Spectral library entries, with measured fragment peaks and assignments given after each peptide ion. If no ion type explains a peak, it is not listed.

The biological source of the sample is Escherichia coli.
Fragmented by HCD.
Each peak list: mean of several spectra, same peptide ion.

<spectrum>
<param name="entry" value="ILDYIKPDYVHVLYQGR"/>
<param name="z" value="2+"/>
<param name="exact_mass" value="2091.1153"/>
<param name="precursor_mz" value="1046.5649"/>
<x>110.071 136.076 175.119 199.181 227.176 232.141 242.187 251.103 279.098 342.202 360.199 477.271 505.266 523.262 590.355 618.349 636.346 673.847 711.344 729.387 735.416 737.894 872.473 971.543 1134.605 1249.633 1329.667 1346.686 1474.781 1587.870</x>
<I>11 19 9 16 20 3 7 10 12 71 4 30 34 8 7 9 11 6 7 2 7 12 14 6 18 5 5 100 23 6</I>
<ann>"imm(H)" "imm(Y)" "y1" "a2" "b2" "y2" "int. IK" "int. DY-CO" "int. DY" "b3" "y3" "a4" "b4" "y4" "a5" "b5" "y5" "y11(2+)" "int. PDYVHV" "y12-NH3(2+)" "y6" "y12(2+)" "y7" "y8" "y9" "y10" "y11-NH3" "y11" "y12" "y13"</ann>
</spectrum>
Confidence in the match: 99%